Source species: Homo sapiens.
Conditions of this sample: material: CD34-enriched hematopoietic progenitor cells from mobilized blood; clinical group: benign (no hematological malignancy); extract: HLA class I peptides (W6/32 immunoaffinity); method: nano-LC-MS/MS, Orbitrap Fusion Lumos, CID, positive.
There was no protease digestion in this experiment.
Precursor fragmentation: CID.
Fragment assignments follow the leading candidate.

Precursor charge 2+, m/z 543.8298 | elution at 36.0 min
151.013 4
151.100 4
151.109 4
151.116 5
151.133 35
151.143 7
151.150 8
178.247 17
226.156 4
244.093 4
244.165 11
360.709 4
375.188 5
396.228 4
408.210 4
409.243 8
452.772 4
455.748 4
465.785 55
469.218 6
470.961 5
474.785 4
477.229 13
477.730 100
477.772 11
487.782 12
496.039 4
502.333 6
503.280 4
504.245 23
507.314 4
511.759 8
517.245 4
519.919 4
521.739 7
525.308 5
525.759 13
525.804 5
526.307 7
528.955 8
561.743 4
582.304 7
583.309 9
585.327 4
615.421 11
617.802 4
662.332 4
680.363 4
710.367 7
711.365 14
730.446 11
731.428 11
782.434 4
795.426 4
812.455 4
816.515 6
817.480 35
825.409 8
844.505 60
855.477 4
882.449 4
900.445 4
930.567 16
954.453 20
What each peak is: 502.333 is y4 | 615.421 is y5 +I | 730.446 is y6 +D | 817.480 is y7 +S | 409.243 is y7^2 | 930.567 is y8 +L | 465.785 is y8^2 | 585.327 is b6 | 812.455 is b8 +NL | 795.426 is b8-NH3
Call: GVLSDINLKK
Assignment confidence: 99%
Mods: none
Monoisotopic mass: 1085.6445 Da
Mass error: +0.5 ppm
Intensity explained: 22%
Backbone bonds with an ion: 6 of 9
Protein match: Neuroepithelial cell-transforming gene 1 protein (NET1, Q7Z628)
Observed mass: 1085.645 Da
Order not shown by the fragments: G1-V2, N7-L8